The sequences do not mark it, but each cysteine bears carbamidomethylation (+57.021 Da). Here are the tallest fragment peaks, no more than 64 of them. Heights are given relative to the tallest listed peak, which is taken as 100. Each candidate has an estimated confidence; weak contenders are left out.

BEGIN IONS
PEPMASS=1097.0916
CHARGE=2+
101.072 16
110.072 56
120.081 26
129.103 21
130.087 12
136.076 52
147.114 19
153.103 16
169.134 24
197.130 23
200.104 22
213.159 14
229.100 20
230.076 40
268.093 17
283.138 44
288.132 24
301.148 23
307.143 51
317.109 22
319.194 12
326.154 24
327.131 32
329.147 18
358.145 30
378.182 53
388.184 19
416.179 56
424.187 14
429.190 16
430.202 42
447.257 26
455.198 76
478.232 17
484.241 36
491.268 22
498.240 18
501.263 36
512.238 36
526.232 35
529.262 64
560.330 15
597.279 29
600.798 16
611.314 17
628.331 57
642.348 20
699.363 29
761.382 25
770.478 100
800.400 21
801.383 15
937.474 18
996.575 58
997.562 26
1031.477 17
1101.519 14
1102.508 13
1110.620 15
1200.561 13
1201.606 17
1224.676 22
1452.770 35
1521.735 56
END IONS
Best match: ISDNVLVDINNPEPLIQTAK (99%)
Mods: none
Elemental formula: C96H161N25O33
Precursor mass error: -0.1 ppm
Backbone bonds with an ion: 9 of 19
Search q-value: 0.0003
Stretches of unproven order: I1-V5, D8-N10, P12-E13, P14-I16, T18-A19
Peak labels: 770.478: y7, 529.262: b5, 996.575: y9, 416.179: SDNV internal, 512.238: b5-NH3, 1452.770: y13, 447.257: y4, 317.109: SDN internal, 129.103: y1-H2O, 642.348: b6, 147.114: y1, 329.147: DNV internal, 101.072: imm. Q, 1110.620: y10, 130.087: y1-NH3, 319.194: y3

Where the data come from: Sample: Rattus norvegicus. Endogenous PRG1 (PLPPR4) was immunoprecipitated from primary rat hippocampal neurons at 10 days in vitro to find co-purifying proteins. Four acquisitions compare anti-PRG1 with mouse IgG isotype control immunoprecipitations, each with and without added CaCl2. Sample details: material: primary hippocampal neurons, immunoprecipitate; time: 10 days in vitro. enzyme=trypsin. Data were collected on Q Exactive HF-X. Fragments with a clear isotope pattern were recalculated as singly charged ions.